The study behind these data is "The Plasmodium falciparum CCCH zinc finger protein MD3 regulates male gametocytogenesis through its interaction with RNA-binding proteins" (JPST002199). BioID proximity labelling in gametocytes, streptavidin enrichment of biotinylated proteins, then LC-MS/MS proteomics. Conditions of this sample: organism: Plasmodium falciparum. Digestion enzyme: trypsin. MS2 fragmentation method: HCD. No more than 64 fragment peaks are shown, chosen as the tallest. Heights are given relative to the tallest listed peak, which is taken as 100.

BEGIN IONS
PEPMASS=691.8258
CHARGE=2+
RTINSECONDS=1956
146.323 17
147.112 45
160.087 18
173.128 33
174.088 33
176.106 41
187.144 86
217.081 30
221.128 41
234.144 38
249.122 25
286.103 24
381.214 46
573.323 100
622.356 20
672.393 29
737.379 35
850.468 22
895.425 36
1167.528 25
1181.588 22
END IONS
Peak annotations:
147.11 y1
174.09 a2
234.14 y2
381.21 y3
622.36 y5
737.38 y6
850.47 y7
1181.59 y10
Sequences that fit:
1. NSSDEIDQIFSK 99%
Modified residues: none | Chemical formula: C58H91N15O24 | Calculated monoisotopic mass: 1381.6361 Da | Error: +0.7 ppm | Bond coverage: 7 of 11 | Measured neutral mass: 1381.637 Da | Residues whose order the peaks leave open: N1-S2, S3-E5, Q8-I9